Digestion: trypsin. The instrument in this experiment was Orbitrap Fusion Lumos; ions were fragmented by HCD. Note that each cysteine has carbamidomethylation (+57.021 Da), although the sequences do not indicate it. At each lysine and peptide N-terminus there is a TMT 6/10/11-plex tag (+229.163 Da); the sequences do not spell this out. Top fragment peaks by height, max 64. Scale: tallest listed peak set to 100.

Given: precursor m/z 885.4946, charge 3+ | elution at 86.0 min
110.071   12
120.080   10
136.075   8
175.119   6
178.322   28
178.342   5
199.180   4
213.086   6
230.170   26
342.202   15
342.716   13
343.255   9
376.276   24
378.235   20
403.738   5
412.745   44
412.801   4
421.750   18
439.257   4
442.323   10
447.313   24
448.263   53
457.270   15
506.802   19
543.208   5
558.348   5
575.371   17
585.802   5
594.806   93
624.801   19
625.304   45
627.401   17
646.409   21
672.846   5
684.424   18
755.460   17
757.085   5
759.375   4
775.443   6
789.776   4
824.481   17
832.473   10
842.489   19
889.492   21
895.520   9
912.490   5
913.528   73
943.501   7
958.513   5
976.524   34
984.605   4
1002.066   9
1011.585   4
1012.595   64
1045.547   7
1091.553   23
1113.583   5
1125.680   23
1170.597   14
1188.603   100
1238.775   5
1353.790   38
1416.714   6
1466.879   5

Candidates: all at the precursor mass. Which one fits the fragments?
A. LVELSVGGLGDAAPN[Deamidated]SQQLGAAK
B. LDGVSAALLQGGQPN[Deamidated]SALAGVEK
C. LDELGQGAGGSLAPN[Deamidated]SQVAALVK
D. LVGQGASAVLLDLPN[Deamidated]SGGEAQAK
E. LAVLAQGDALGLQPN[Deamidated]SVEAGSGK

(D)
Matching the b and y ions to the spectrum gives 6 for A, 2 for B, 2 for C, 24 for D and 2 for E.

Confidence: almost certain
Interpreted peaks: [(376.276, "y1"), (447.313, "y2"), (575.371, "y3"), (646.409, "y4"), (775.443, "y5"), (832.473, "y6"), (889.492, "y7"), (976.524, "y8"), (1091.553, "y9"), (1188.603, "y10"), (594.806, "y10^2"), (1416.714, "y12"), (343.255, "b1"), (442.323, "b2"), (627.401, "b4"), (684.424, "b5"), (755.460, "b6"), (842.489, "b7"), (913.528, "b8"), (1012.595, "b9"), (1125.680, "b10"), (1238.775, "b11"), (1353.790, "b12"), (1466.879, "b13"), (558.348, "y3-17"), (958.513, "y8-18"), (1170.597, "y10-18"), (585.802, "y10-18^2"), (824.481, "b7-18"), (895.520, "b8-18"), (984.605, "a9"), (213.086, "internal PN[Deamidated]"), (342.202, "internal LLD"), (439.257, "internal LDLP"), (543.208, "internal PN[Deamidated]SGGE"), (230.170, "whole tag")]